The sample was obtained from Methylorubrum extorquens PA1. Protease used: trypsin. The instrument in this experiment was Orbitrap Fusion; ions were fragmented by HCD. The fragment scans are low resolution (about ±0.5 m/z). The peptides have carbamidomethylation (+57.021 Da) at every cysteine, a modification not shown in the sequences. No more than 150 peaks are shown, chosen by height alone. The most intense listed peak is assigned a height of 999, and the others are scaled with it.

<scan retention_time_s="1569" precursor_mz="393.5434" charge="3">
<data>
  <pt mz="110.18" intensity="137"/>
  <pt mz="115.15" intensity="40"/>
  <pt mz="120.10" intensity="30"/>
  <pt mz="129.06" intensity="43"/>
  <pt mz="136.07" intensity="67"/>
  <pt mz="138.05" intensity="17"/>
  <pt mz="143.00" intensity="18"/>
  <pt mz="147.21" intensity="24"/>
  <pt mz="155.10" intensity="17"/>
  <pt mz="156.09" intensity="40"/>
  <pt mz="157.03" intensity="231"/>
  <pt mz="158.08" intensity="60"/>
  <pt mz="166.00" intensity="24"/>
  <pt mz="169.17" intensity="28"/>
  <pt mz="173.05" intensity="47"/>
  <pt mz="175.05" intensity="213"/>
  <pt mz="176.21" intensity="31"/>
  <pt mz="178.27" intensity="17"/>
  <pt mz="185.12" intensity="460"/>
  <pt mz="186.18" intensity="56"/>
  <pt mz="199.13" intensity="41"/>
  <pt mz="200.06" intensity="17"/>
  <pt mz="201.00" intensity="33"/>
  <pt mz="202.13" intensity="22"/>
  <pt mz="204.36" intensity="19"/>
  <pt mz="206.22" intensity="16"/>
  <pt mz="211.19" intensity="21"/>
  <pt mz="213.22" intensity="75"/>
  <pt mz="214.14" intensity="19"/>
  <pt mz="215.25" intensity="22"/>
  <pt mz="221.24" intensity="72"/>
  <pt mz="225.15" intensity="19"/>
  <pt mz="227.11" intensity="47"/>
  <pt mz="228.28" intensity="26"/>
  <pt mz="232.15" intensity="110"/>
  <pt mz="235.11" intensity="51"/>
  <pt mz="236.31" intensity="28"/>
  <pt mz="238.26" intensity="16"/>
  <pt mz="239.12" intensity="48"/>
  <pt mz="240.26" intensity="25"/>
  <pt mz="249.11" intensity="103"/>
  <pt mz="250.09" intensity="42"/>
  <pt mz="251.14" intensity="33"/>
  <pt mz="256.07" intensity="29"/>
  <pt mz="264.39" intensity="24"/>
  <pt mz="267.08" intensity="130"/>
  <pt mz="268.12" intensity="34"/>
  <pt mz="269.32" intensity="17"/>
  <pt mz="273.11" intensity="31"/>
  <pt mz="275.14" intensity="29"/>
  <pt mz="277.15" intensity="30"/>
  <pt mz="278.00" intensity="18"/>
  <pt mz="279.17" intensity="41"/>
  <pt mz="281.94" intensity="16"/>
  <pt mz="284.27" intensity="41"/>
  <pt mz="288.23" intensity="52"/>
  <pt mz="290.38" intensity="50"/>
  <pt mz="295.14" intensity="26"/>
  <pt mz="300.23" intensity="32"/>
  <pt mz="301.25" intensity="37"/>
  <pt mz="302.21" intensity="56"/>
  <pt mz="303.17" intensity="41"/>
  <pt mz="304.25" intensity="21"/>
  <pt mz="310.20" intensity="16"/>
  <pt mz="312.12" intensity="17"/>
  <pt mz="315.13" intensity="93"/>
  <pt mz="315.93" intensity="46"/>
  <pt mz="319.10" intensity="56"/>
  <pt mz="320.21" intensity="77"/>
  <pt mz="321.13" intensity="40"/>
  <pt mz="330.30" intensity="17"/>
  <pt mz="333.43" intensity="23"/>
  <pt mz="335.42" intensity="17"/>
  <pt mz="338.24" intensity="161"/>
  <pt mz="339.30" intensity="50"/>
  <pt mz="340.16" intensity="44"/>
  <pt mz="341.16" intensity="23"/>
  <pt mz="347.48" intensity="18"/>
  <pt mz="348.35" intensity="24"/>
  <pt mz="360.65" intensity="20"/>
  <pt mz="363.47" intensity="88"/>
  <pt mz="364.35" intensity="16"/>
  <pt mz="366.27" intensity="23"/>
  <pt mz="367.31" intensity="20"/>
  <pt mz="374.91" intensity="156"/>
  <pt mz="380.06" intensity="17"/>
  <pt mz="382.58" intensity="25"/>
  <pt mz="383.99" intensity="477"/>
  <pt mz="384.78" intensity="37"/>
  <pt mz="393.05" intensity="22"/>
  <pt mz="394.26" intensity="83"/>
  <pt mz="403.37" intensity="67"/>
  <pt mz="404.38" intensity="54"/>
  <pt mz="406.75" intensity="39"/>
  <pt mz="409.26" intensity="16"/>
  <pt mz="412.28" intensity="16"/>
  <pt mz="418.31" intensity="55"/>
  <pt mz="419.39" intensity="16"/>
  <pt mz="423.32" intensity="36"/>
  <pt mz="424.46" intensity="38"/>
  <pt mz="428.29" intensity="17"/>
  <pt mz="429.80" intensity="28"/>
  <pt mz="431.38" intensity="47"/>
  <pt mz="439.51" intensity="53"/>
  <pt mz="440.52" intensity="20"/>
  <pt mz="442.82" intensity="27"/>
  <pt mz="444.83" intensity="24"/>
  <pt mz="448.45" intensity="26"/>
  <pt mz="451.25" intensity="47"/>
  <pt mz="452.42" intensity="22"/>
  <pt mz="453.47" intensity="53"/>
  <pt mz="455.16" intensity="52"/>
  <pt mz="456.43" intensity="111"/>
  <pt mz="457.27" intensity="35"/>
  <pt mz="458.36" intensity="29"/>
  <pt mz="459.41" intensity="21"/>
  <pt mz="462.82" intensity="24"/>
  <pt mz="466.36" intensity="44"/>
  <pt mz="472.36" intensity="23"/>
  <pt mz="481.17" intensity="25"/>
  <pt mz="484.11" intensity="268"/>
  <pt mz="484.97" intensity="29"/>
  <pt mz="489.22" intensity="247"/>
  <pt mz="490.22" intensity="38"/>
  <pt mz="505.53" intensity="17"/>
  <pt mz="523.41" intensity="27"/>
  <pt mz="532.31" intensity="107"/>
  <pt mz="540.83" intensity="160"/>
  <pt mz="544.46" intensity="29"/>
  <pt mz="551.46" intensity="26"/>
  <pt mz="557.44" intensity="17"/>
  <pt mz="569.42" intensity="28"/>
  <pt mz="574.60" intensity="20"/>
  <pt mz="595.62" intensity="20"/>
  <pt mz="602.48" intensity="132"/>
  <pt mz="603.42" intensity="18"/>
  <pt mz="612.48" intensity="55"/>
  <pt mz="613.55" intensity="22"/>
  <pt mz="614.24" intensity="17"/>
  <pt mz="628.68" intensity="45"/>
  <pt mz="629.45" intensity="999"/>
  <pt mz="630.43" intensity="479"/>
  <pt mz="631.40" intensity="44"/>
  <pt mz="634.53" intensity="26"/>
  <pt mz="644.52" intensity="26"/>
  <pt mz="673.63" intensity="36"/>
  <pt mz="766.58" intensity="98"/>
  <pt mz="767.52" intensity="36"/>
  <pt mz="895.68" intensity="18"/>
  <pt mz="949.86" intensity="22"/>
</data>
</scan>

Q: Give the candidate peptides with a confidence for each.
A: VLAEHPEIDR (near certain)

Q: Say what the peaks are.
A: 175.05: y1 | 403.37: y3 | 532.31: y4 | 629.45: y5 | 766.58: y6 | 383.99: y6++ | 484.11: y8++ | 213.22: b2 | 284.27: b3 | 157.03: y1-H2O | 374.91: y6-H2O++ | 185.12: a2 | 315.13: y5++ or b6-H2O++ | 110.18: imm. H | 630.43: y5 iso1 | 767.52: y6 iso1

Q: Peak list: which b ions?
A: b2 and b3.

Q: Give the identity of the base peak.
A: Peak m/z 629.45 -> y5: the last 5 residues (PEIDR), charge 1+.